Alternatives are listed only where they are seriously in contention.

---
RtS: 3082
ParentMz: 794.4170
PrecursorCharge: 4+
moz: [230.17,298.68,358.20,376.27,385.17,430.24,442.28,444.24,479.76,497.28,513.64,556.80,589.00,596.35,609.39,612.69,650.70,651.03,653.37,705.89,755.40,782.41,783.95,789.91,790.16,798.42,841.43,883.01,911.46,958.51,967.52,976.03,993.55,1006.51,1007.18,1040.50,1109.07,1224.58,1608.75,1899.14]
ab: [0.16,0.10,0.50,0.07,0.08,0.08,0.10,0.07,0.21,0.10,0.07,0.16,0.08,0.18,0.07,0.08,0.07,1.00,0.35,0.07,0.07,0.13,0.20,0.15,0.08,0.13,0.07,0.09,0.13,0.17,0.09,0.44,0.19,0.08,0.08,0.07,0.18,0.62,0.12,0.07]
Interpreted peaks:
- b15(3+), 651.03
- y12, 1224.58
- b4(2+), 358.20
- b15(2+), 976.03
- y7, 653.37
- b7(2+), 479.76
- b11(2+), 783.95
- y6, 596.35
- y20(2+), 1109.07
- b7, 958.51
- b9(2+), 556.80
- cleaved tag, 230.17
- prec-18(4+), 789.91
- b19(3+), 798.42
- y8, 782.41
- y9, 911.46
- y16, 1608.75
- y4, 442.28
- y6(2+), 298.68
- b15-17(2+), 967.52
- b13(2+), 883.01
- prec-17(4+), 790.16
- b13(3+), 589.00
- internal-PTAD, 385.17
- b14(3+), 612.69
- y10, 1040.50
- b6(2+), 444.24
- b18(3+), 755.40
- b20(3+), 841.43
- internal-PGPK[+229.1629], 609.39
ID: [+229.1629]-DRVDATAPGPK[+229.1629]PTADPSEEEGPGPLGR (confidence 99%)
Mods: a TMT 6/10/11-plex tag on the N-terminus and a TMT 6/10/11-plex tag on K11 | Calculated mass: 3173.6359 Da | Precursor error: +1.0 ppm | Share of listed intensity explained: 87% | Backbone bonds with an ion: 14 of 26 | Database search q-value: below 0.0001 | Residues whose order the peaks leave open: D1-D4, A5-T6, P8-G9, P10-K11, P12-T13, P16-S17, P22-G23, P24-R27

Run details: The sample was obtained from Felis catus. Conditions of this sample: material: kidney cortex. Protein digestion was performed with trypsin. The instrument used was Orbitrap Fusion Lumos.